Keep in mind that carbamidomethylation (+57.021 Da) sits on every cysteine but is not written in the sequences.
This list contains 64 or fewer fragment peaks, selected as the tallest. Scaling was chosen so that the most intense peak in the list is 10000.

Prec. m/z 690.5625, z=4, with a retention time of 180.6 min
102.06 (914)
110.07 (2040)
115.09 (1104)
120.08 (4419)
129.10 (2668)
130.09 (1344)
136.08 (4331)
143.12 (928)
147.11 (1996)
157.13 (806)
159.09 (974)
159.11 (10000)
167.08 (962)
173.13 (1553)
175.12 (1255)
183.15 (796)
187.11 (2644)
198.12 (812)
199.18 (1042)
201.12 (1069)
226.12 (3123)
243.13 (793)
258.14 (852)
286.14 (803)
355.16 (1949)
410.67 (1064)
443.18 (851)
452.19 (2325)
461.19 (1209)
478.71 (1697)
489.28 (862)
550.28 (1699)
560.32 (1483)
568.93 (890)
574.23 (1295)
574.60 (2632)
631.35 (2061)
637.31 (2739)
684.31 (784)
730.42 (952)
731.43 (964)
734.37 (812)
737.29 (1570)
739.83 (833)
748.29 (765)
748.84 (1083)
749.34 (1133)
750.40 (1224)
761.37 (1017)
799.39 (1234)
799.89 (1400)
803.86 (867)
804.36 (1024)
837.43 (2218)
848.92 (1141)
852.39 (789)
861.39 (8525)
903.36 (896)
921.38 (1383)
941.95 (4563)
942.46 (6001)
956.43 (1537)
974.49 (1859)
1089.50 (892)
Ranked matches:
1) NPM(ox)TNYTTVPQEFMDHSISPFMR (0.99)
PTMs: oxidation on M3 | Monoisotopic mass: 2758.2189 Da | Precursor error: +0.7 ppm | Backbone bonds with an ion: 12 of 22 | From protein: Sulfotransferase 1A1 (SULT1A1, P50225) | Location: 235-257 | Protein's organism: Homo sapiens
Annotated peaks: immonium E at 102.06 | immonium H at 110.07 | immonium F at 120.08 | immonium Y at 136.08 | y1 at 175.12 | PQE internal at 355.16 | y4 at 550.28 | b5 at 574.23 | y14+++ at 574.60 | y5 at 637.31 | y11++ at 684.31 | b6 at 737.29 | y12-H2O++ at 739.83 | PQEFMD internal at 748.29 | y12++ at 748.84 | y12++ isotope at 749.34 | y6 at 750.40 | y13-H2O++ at 803.86 | y13-NH3++ at 804.36 | y7 at 837.43 | y14-H2O++ at 852.39 | y14++ at 861.39 | b8-H2O at 921.38 | y8 at 974.49 | y9 at 1089.50

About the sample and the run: The sample was prepared from Homo sapiens. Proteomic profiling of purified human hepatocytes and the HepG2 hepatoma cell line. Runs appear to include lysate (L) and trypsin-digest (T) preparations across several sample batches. The sample: method: Q Exactive, LC-MS/MS. Proteins were proteolysed with trypsin. Fragmentation = HCD.